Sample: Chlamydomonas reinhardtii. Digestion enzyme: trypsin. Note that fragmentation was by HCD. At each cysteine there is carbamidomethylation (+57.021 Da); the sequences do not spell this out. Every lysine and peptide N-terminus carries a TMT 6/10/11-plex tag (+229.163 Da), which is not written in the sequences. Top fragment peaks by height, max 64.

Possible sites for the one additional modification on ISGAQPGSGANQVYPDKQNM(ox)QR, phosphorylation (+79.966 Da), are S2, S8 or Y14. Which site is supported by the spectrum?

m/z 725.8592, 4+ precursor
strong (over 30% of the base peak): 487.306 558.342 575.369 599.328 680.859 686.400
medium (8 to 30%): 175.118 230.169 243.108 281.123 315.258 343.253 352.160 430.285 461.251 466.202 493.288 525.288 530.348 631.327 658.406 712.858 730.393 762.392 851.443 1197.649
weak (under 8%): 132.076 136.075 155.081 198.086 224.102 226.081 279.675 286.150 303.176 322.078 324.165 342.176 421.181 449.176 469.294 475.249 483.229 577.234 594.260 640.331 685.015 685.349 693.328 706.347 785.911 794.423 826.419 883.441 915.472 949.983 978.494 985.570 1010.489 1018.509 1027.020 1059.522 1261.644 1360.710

Site = S8; peptide = ISGAQPGS(ph)GANQVYPDKQNM(ox)QR. The site that agrees with b3 at 487.306, b4 at 558.342 and b5 at 686.400 is S8 and not S2. S8, not Y14, is consistent with y9^2 at 712.858, y10^2 at 762.392 and y12^2 at 883.441.

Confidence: confident
Ion assignments: Y immonium at 136.075, int PG at 155.081, y1 at 175.118, whole tag at 230.169, int NQ at 243.108, y2-NH3 at 286.150, y2 at 303.176, a1 at 315.258, int PGS(ph) at 322.078, int NQV at 342.176, b1 at 343.253, b2 at 430.285, b3-H2O at 469.294, b3 at 487.306, y6-CH4SO^2 at 493.288, y6^2 at 525.288, a4 at 530.348, b4 at 558.342, y8-CH4SO^2 at 599.328, y8^2 at 631.327, a5 at 658.406, y9-CH4SO^2 at 680.859, b5 at 686.400, y9^2 at 712.858, y10-CH4SO^2 at 730.393, y10^2 at 762.392, y11-CH4SO^2 at 794.423, y11^2 at 826.419, y12-CH4SO^2 at 851.443, y12^2 at 883.441, y6-CH4SO at 985.570, y16-H3PO4^2 at 1010.489, y8-CH4SO at 1197.649, y8 at 1261.644, y9-CH4SO at 1360.710